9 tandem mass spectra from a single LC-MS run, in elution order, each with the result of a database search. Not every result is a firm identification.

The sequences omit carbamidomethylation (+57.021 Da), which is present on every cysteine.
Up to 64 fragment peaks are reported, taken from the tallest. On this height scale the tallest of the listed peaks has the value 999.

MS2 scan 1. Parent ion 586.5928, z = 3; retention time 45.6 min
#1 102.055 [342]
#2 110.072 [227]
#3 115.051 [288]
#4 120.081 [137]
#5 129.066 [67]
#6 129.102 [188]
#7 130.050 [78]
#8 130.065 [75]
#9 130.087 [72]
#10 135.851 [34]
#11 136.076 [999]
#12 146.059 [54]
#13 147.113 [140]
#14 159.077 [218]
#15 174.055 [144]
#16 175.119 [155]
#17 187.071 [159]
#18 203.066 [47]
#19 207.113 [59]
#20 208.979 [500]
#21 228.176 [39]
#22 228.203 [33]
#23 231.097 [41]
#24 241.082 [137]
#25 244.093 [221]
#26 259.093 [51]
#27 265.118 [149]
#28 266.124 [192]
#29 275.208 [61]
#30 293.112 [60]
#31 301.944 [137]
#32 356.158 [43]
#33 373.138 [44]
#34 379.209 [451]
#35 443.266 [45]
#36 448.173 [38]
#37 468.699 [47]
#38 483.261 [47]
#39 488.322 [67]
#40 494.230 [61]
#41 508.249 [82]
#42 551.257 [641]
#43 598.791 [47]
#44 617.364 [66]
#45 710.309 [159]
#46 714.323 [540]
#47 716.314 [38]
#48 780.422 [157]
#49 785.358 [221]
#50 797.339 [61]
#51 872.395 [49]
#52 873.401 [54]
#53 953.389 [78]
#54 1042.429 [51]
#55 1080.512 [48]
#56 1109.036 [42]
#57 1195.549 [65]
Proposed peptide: HQIESDSSSAYGDGFR as its M+2 isotope
Assignment confidence: confident, 99%
Share of listed intensity explained: 57%
Peak identities:
175.119: y(1)
494.230: y(4)
551.257: y(5)
714.323: y(6)
785.358: y(7)
872.395: y(8)
266.124: b(2)
379.209: b(3)
508.249: b(4)
710.309: b(6)
797.339: b(7)
1042.429: b(10)
953.389: b(9)-H2O
159.077: internal SA
203.066: internal SD
102.055: E immonium
110.072: H immonium
120.081: F immonium
136.076: Y immonium
873.401: y(8) iso1

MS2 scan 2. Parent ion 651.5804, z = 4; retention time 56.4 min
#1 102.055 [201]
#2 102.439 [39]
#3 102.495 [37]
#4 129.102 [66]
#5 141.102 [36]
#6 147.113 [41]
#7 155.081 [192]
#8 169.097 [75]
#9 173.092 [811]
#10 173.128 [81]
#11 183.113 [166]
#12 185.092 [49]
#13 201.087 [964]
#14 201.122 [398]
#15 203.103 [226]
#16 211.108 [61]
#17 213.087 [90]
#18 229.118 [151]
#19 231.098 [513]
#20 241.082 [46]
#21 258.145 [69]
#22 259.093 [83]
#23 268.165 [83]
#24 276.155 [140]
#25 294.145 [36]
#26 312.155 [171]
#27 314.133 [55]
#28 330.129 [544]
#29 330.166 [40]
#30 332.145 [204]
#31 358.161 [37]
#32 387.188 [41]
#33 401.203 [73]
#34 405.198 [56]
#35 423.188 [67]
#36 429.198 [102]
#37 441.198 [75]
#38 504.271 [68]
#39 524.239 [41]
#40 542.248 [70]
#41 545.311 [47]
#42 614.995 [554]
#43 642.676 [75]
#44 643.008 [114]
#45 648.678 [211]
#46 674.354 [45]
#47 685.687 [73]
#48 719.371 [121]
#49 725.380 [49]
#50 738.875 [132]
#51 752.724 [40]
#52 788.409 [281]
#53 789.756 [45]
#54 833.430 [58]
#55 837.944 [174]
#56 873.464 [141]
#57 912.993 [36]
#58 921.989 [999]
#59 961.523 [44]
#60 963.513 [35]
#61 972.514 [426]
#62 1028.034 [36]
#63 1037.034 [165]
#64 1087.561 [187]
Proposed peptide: AEEVTETPAVVEEEKKTEVVEEK as its M+1 isotope
Assignment confidence: confident, 99%
Share of listed intensity explained: 89%
Peak identities:
147.113: y(1)
276.155: y(2)
405.198: y(3)
203.103: y(3)++
504.271: y(4)
833.430: y(7)
961.523: y(8)
545.311: y(9)++
674.354: y(11)++
738.875: y(12)++
788.409: y(13)++
837.944: y(14)++
873.464: y(15)++
921.989: y(16)++
614.995: y(16)+++
972.514: y(17)++
648.678: y(17)+++
1037.034: y(18)++
1087.561: y(19)++
725.380: y(19)+++
201.087: b(2)
330.129: b(3)
429.198: b(4)
129.102: y(1)-H2O
258.145: y(2)-H2O
387.188: y(3)-H2O
963.513: y(17)-H2O++
1028.034: y(18)-H2O++
173.092: a(2)
401.203: a(4)
141.102: internal PA-CO
169.097: internal PA
173.128: internal VT-CO
183.113: internal VT-H2O
201.122: internal VT
211.108: internal EV-H2O
213.087: internal TE-H2O
229.118: internal EV
231.098: internal TE
241.082: internal EE-H2O
259.093: internal EE
268.165: internal PAV
312.155: internal EVT-H2O
314.133: internal TET-H2O
330.166: internal EVT
332.145: internal TET
358.161: internal EEV
102.055: E immonium

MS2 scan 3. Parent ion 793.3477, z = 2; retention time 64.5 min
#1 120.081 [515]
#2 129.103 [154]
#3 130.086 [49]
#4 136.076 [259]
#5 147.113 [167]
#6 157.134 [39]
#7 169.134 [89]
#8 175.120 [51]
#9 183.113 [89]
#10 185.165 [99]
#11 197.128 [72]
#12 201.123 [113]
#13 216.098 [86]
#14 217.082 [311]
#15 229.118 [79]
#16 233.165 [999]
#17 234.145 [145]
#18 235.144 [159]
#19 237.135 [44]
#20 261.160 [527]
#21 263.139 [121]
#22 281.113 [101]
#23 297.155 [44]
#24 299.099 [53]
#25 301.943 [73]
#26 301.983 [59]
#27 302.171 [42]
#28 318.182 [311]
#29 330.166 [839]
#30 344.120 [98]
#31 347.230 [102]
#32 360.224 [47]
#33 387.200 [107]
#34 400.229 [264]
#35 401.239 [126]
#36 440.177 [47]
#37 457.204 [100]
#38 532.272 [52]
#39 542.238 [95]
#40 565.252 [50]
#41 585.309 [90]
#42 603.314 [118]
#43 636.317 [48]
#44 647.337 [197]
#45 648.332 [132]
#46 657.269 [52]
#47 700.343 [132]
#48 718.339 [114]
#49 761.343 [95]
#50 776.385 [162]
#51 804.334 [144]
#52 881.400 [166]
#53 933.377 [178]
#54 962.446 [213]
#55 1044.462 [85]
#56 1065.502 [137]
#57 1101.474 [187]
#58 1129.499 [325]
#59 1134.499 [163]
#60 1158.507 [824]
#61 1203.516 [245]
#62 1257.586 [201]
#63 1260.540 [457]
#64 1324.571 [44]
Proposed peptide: LN[+0.9840]GGNPVEFDGYM[+15.9949]R
Assignment confidence: confident, 98%
Share of listed intensity explained: 22%
Peak identities:
175.120: y(1)
542.238: y(4)
657.269: y(5)
804.334: y(6)
933.377: y(7)
1129.499: y(9)
565.252: y(9)++
229.118: b(2)
457.204: b(5)
1044.462: b(10)
1101.474: b(11)
1065.502: y(9)-CH4SO
440.177: b(5)-NH3
201.123: a(2)
344.120: internal N[+0.9840]GGN
120.081: F immonium
136.076: Y immonium

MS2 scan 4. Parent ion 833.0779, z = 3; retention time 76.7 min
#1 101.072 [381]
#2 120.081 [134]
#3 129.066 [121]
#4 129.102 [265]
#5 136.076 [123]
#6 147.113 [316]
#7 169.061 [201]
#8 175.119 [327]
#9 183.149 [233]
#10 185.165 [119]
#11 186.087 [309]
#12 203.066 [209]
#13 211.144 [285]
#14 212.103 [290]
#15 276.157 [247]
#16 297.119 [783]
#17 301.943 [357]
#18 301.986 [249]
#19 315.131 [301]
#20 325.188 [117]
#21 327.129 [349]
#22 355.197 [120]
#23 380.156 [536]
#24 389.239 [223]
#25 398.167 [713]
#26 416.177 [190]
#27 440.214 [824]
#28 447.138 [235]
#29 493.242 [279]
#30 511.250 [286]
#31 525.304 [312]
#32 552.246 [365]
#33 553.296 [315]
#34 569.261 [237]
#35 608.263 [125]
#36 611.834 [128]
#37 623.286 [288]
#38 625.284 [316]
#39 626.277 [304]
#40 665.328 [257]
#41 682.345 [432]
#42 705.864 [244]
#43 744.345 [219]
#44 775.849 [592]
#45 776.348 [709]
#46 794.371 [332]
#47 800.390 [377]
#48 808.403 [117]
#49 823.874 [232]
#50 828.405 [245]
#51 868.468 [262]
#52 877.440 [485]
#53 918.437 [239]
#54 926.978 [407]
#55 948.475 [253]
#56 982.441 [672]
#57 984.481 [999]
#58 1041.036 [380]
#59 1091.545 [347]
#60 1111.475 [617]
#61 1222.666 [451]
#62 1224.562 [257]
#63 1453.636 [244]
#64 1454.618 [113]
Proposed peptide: EGQTLDVVEDGMPEKGPPEVLEK as its M+1 isotope
Assignment confidence: confident, 99%
Share of listed intensity explained: 38%
Peak identities:
147.113: y(1)
276.157: y(2)
389.239: y(3)
868.468: y(8)
1222.666: y(11)
611.834: y(11)++
705.864: y(13)++
877.440: y(16)++
926.978: y(17)++
984.481: y(18)++
1041.036: y(19)++
1091.545: y(20)++
315.131: b(3)
416.177: b(4)
129.102: y(1)-H2O
169.061: b(2)-H2O
297.119: b(3)-H2O
398.167: b(4)-H2O
511.250: b(5)-H2O
626.277: b(6)-H2O
355.197: internal PEK
101.072: Q immonium

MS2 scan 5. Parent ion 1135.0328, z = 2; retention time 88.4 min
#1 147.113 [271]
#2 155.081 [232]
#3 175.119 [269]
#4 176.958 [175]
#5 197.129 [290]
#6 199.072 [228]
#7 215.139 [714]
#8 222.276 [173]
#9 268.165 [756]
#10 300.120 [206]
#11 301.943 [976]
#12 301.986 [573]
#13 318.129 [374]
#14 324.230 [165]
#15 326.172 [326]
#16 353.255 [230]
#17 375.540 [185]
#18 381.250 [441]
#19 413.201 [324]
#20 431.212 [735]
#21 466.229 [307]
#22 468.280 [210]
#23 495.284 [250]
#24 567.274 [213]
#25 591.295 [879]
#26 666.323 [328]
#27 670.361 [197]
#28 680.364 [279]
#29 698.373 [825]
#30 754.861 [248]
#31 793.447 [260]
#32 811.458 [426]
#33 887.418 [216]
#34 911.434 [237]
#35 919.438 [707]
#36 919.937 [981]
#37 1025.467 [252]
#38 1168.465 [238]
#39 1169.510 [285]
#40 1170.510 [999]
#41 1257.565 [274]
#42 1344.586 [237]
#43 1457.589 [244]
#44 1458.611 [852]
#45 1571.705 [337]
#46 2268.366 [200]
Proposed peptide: LTESPGLINSSPYEDGW[+31.9898]MIK
Assignment confidence: doubtful, 30%
Lower-ranked matches: LTESPGLINSSPYEDGWM[+31.9898]IK - doubtful, 10%
The doubt is over which residue is modified.
Peak identities for the leading candidate:
147.113: y(1)
666.323: y(5)
1170.510: y(9)
1257.565: y(10)
1344.586: y(11)
1458.611: y(12)
1571.705: y(13)
919.937: y(16)++
215.139: b(2)
431.212: b(4)
698.373: b(7)
811.458: b(8)
591.295: y(4)-H2O
911.434: y(16)-NH3++
197.129: b(2)-H2O
326.172: b(3)-H2O
413.201: b(4)-H2O
567.274: b(6)-H2O
680.364: b(7)-H2O
793.447: b(8)-H2O
155.081: internal PG
268.165: internal PGL
300.120: internal TES-H2O
318.129: internal TES
381.250: internal PGLI

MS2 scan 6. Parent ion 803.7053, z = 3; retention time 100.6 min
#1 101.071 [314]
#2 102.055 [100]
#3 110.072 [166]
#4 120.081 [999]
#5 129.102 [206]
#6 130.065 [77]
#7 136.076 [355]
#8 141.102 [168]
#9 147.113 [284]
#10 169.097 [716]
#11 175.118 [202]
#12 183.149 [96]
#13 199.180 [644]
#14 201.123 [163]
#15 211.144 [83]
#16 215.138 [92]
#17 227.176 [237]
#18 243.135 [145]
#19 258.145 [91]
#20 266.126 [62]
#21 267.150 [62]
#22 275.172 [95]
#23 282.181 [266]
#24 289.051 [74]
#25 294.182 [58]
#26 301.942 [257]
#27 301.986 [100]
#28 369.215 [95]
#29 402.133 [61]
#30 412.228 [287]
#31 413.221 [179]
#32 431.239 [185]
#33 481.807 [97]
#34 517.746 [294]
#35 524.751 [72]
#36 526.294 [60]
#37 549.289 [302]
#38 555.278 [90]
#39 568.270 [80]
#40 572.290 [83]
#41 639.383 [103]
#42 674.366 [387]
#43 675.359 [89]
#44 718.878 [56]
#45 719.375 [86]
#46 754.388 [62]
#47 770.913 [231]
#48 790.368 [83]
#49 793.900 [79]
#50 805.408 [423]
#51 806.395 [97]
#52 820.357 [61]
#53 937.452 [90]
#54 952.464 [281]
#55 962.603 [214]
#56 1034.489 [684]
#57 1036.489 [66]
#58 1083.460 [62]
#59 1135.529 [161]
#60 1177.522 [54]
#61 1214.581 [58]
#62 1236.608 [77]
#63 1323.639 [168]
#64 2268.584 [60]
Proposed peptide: LLQGCTETYEN[+0.9840]FFMGSVHFK
Assignment confidence: tentative, 55%
Lower-ranked matches: LLQGCTETYENFFMGSVHFK as its M+1 isotope - doubtful, 35%
Deamidation and a 13C precursor both add about 1 Da.
Peak identities for the leading candidate:
147.113: y(1)
294.182: y(2)
431.239: y(3)
674.366: y(6)
805.408: y(7)
952.464: y(8)
1214.581: y(10)
227.176: b(2)
572.290: b(5)
129.102: y(1)-H2O
1083.460: y(18)-NH3++
1177.522: b(10)-H2O
199.180: a(2)
101.071: Q immonium
102.055: E immonium
110.072: H immonium
120.081: F immonium
136.076: Y immonium

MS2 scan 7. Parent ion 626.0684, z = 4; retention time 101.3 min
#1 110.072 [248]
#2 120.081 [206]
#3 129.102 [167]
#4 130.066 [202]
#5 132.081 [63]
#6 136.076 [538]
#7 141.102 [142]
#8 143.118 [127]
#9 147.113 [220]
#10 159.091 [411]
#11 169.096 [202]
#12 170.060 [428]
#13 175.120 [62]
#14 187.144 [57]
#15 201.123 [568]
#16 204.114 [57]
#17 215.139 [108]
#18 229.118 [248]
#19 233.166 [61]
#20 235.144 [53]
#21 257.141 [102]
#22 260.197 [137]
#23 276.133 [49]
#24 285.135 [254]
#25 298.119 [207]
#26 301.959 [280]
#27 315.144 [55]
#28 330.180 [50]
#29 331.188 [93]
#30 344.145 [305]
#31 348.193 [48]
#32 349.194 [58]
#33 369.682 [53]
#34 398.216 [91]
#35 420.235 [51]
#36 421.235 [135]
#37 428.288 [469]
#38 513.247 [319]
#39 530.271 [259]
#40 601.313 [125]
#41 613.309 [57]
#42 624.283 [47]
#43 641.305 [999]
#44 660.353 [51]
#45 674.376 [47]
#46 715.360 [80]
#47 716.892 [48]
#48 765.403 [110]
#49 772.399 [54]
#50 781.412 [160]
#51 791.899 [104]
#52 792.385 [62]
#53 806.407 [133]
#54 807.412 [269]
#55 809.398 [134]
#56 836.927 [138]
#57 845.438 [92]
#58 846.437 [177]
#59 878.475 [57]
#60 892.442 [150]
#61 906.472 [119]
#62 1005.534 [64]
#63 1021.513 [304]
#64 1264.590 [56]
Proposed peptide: HFIDQPAYVDLHWGM[+15.9949]FVPAIK as its M+1 isotope
Assignment confidence: confident, 98%
Share of listed intensity explained: 55%
Peak identities:
147.113: y(1)
260.197: y(2)
428.288: y(4)
878.475: y(8)
601.313: y(10)++
846.437: y(14)++
285.135: b(2)
398.216: b(3)
513.247: b(4)
641.305: b(5)
369.682: b(6)++
809.398: b(7)
129.102: y(1)-H2O
624.283: b(5)-NH3
257.141: a(2)
613.309: a(5)
141.102: internal PA-CO
169.096: internal PA
201.123: internal ID-CO
229.118: internal ID
110.072: H immonium
120.081: F immonium
136.076: Y immonium
159.091: W immonium

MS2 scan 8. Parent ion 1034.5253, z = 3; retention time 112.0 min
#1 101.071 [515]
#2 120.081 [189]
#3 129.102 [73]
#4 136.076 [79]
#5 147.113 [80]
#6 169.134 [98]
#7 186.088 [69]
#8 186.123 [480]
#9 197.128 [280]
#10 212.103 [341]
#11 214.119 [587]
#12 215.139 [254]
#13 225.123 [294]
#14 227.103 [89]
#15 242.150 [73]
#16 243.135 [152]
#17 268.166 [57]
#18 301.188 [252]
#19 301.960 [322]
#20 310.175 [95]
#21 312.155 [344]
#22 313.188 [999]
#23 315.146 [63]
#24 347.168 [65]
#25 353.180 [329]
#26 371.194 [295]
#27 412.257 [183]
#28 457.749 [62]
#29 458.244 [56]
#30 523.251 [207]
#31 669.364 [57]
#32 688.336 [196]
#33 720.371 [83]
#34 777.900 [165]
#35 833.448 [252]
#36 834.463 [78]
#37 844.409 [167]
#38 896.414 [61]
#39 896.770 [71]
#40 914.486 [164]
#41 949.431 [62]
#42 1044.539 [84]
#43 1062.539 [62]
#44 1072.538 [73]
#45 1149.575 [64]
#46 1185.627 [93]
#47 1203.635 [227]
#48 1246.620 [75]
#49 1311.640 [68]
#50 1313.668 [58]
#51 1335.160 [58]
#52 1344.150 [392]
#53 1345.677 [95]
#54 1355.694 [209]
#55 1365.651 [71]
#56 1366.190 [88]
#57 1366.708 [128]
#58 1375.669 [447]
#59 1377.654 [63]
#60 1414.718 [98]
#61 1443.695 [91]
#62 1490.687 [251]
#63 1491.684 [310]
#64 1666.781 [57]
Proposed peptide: ELQPSLEGHVLPNPVDPESYMVM[+15.9949]LVYK as its M+1 isotope
Assignment confidence: fairly confident, 85%
Share of listed intensity explained: 40%
Peak identities:
147.113: y(1)
310.175: y(2)
669.364: y(5)
1062.539: y(8)
1149.575: y(9)
1375.669: y(11)
688.336: y(11)++
1490.687: y(12)
243.135: b(2)
371.194: b(3)
1203.635: b(11)
1414.718: b(13)
129.102: y(1)-H2O
523.251: y(8)-NH3++
225.123: b(2)-H2O
353.180: b(3)-H2O
1072.538: b(10)-H2O
1185.627: b(11)-H2O
215.139: a(2)
312.155: internal PVD
101.071: Q immonium
136.076: Y immonium
1491.684: y(12) iso1

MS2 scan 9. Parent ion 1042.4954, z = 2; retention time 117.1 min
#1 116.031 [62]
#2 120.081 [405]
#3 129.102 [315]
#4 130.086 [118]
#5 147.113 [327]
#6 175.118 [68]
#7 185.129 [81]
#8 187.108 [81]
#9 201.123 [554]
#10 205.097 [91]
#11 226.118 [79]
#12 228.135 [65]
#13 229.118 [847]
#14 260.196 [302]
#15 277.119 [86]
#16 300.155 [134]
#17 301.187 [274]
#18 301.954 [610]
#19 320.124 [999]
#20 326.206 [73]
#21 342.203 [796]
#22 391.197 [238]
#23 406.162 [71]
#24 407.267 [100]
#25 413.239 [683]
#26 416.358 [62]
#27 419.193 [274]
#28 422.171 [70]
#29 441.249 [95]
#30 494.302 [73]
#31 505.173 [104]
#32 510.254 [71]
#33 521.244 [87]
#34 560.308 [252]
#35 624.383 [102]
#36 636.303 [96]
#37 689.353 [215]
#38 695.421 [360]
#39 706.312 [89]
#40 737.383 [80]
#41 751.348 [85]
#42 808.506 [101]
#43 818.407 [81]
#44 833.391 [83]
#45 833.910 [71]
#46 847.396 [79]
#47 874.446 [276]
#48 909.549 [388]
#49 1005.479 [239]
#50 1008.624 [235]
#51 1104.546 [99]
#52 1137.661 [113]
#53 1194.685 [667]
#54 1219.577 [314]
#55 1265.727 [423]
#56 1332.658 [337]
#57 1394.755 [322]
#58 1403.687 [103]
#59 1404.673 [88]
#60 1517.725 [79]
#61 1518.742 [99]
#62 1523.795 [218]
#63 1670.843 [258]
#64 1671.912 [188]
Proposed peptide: GFDVFN[+0.9840]ALDVMHNESFLK
Assignment confidence: leaning, 75%
Lower-ranked matches: GFDVFNALDVMHNESFLK as its M+1 isotope - doubtful, 15%
Deamidation and a 13C precursor both add about 1 Da.
Peak identities for the leading candidate:
147.113: y(1)
260.196: y(2)
407.267: y(3)
494.302: y(4)
737.383: y(6)
874.446: y(7)
1005.479: y(8)
1104.546: y(9)
1219.577: y(10)
1332.658: y(11)
1403.687: y(12)
1518.742: y(13)
833.391: y(14)++
205.097: b(2)
320.124: b(3)
419.193: b(4)
129.102: y(1)-H2O
130.086: y(1)-NH3
751.348: y(13)-NH3++
847.396: b(8)-H2O
391.197: a(4)
300.155: internal N[+0.9840]AL
120.081: F immonium

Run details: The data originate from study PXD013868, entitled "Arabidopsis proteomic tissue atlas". Organism of origin: Arabidopsis thaliana. Atlas of the proteome and phosphoproteome of 30 tissues of Arabidopsis thaliana Col-0, with protein complex profiling by size-exclusion chromatography in leaf, flower and root, and a seed protein chase experiment with cycloheximide or MG132 over 8 to 24 h. Each sample was deeply fractionated offline, so runs are fractions of samples. Digestion enzyme: trypsin. Fragmentation was carried out by HCD, with Q Exactive HF as the instrument.